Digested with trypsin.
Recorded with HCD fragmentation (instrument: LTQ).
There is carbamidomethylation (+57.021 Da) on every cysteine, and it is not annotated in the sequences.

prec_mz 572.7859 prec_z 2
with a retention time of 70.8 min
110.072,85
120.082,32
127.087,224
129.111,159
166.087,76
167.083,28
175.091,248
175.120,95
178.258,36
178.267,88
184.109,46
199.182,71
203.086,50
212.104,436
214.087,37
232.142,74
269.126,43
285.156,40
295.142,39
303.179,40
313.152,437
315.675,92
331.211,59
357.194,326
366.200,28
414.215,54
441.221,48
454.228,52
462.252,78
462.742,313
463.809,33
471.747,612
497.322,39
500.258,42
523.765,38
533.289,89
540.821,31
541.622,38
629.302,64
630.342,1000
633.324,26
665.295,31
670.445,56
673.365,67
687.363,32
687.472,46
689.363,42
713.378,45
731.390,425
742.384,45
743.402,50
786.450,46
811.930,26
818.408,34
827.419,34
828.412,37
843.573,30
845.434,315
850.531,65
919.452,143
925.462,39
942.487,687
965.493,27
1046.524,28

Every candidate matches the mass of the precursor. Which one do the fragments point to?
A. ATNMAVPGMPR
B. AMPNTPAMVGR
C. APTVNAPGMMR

Candidate B: AMPNTPAMVGR. b and y ions matched in the spectrum: 1 for A, 13 for B and 1 for C.

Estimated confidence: high, 99%
Peaks accounted for: 175.120 y1; 232.142 y2; 331.211 y3; 462.252 y4; 533.289 y5; 630.342 y6; 315.675 y6²⁺; 731.390 y7; 366.200 y7²⁺; 845.434 y8; 942.487 y9; 471.747 y9²⁺; 203.086 b2; 713.378 y7-H2O; 357.194 y7-H2O²⁺; 827.419 y8-H2O; 828.412 y8-NH3; 414.215 y8-H2O²⁺; 925.462 y9-NH3; 462.742 y9-H2O²⁺; 175.091 a2; 184.109 int. PN-CO; 212.104 int. PN; 295.142 int. PNT-H2O; 313.152 int. PNT